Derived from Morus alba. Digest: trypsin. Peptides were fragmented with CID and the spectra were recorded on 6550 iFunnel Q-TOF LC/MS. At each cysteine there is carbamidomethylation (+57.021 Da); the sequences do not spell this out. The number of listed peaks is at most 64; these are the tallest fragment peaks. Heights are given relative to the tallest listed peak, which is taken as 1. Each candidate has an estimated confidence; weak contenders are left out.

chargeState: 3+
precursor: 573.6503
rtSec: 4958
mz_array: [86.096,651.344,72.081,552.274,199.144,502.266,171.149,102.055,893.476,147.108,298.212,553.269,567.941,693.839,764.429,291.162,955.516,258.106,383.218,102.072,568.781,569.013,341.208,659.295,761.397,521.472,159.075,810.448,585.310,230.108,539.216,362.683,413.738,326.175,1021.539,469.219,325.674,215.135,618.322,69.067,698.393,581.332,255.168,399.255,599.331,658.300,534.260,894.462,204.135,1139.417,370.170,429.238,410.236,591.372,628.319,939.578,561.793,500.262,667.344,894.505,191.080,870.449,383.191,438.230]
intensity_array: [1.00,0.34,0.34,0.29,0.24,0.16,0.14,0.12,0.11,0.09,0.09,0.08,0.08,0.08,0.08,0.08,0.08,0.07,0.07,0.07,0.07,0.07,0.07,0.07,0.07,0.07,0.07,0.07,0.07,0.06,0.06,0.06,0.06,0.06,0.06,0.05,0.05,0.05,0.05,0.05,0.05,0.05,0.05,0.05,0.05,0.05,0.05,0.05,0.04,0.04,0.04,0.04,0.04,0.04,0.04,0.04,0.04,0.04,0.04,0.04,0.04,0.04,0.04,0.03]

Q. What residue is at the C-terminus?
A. Residue: lysine (K).

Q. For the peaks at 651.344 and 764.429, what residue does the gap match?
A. Gap 113.085: leucine or isoleucine (L/I), residue mass 113.084.

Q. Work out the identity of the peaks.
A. 204.135: y2, 291.162: y3, 552.274: y5, 651.344: y6, 326.175: y6²⁺, 764.429: y7, 893.476: y8, 1021.539: y9, 810.448: y15²⁺, 199.144: b2, 298.212: b3, 955.516: b9, 534.260: y5-H2O, 438.230: y8-H2O²⁺, 502.266: y9-H2O²⁺, 667.344: y12-NH3²⁺, 171.149: a2, 258.106: internal QE, 72.081: Imm-V, 86.096: Imm-L/I, 102.055: Imm-E

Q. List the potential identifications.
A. VVVADTLQEIVFNSGK
Probability: 0.99

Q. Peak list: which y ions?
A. y2, y3, y5, y6, y7, y8, y9 and y15.

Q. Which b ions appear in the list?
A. b2, b3 and b9.